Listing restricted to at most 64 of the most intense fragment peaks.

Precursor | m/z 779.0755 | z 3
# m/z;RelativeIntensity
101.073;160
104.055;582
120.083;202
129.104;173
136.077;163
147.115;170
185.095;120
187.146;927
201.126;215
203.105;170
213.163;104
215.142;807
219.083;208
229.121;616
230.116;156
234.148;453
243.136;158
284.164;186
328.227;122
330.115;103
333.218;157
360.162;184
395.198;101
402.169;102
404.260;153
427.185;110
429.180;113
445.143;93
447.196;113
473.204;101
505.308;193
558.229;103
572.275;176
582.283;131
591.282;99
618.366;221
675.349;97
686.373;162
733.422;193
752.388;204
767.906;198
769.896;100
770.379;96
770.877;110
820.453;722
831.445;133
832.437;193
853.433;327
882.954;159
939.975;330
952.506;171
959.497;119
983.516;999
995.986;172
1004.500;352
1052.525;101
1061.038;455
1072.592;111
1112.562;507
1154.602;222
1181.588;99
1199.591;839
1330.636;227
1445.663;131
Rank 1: TLLENTEYGLEIQGVNKEER, 99%
Modifications: none; Elemental formula: C100H163N27O37; Monoisotopic mass: 2334.1703 Da; Bonds covered: 11 of 19; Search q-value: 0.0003; Neutral mass: 2334.205 Da
Fragment assignments:
101.073: Imm-Q
136.077: Imm-Y
187.146: a2+
215.142: b2+
328.227: b3+
675.349: y5+
686.373: y12++
767.906: y13++
831.445: y7+
832.437: y14++
882.954: y15++
939.975: y16++
959.497: y8+
995.986: y17-NH3++
1004.500: y17++
1052.525: y18-NH3++
1061.038: y18++
1072.592: y9+
Another precursor seems to contribute: LDMSEYSDLTAVSK (2+), giving y1+ 147.115, b2+ 229.121, y2+ 234.148, y3+ 333.218, b3+ 360.162, b4+ 447.196, y5+ 505.308, y7+ 733.422, y8+ 820.453, y9+ 983.516, y10+ 1112.562, y11+ 1199.591, y12+ 1330.636, y13+ 1445.663

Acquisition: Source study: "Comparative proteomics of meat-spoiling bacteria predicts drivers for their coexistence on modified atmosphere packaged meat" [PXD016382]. Enzyme used for proteolysis: trypsin. Data were collected with HCD fragmentation on Q Exactive HF-X.